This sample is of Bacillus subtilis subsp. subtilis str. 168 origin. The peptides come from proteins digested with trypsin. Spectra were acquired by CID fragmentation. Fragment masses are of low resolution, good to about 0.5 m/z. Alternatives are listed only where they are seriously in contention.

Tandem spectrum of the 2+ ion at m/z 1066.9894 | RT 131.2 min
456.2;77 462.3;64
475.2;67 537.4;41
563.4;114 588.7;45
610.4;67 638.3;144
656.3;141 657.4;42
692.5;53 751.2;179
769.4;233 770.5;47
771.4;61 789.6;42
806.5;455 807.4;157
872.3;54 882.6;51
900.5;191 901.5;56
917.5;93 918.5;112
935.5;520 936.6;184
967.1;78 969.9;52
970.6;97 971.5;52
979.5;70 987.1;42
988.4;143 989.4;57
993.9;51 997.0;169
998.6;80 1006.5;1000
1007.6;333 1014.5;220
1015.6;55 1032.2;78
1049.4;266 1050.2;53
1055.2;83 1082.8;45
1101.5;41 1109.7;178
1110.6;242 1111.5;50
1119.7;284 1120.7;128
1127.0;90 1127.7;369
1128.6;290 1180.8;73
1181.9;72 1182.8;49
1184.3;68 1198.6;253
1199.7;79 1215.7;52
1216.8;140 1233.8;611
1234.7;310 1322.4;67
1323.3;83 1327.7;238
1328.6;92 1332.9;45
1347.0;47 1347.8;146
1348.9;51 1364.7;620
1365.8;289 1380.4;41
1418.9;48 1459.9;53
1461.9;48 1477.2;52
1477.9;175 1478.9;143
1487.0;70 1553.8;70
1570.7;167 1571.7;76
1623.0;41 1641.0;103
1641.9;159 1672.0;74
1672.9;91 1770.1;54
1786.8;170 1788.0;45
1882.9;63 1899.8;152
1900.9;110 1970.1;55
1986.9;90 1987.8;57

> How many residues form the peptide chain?
Number of residues: 18.

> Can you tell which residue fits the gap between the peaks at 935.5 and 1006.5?
The distance between the peaks is 71.0, which fits the residue mass of alanine (A), 71.0.

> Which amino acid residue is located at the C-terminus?
Lysine, K.

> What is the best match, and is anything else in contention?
{"EAYEYIMNLAENETDLSK": "99%"}

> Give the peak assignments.
y9: 1006.5
y12: 1364.7
y11: 1233.8
y8: 935.5
y7: 806.5
b9: 1127.7
y9 M+1: 1007.6
y11 M+1: 1234.7
b9 M+1: 1128.6
y12 M+1: 1365.8
y10: 1119.7
b10: 1198.6
b9-NH3: 1110.6
b11: 1327.7
b6: 769.4
b8: 1014.5
b7: 900.5
y8 M+1: 936.6
b9-H2O: 1109.7
y13: 1477.9
b15: 1786.8
b13: 1570.7
y7 M+1: 807.4
b16: 1899.8
y12-NH3: 1347.8
b5-H2O: 638.3
y13 M+1: 1478.9
b5: 656.3
y10 M+1: 1120.7
y5: 563.4
y8-NH3: 918.5
b16 M+1: 1900.9
y14: 1641.0
y8-H2O: 917.5
b11 M+1: 1328.6
b17: 1986.9
b10 M+1: 1199.7
y16++: 967.1
b13 M+1: 1571.7
b10-H2O: 1180.8
b13-NH3: 1553.8
b4-H2O: 475.2
y4: 462.3
b16-NH3: 1882.9
b17 M+1: 1987.8
b7 M+1: 901.5
b8 M+1: 1015.6
y15: 1770.1
y13-H2O: 1459.9
y6: 692.5
y11-H2O: 1215.7
b7-H2O: 882.6
y12-NH3 M+1: 1348.9
b9-NH3 M+1: 1111.5
b6 M+1: 770.5
b5 M+1: 657.4
y7-NH3: 789.6
y14-H2O: 1623.0

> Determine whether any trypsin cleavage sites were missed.
No, none.

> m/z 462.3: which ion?
The m/z 462.3 peak is y4, meaning the last 4 residues (DLSK), charge 1+.

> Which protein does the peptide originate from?
Chemotaxis protein CheV (cheV, P37599), residues 210 to 227.

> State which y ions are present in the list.
y4, y5, y6, y7, y8, y9, y10, y11, y12, y13, y14, y15 and y16.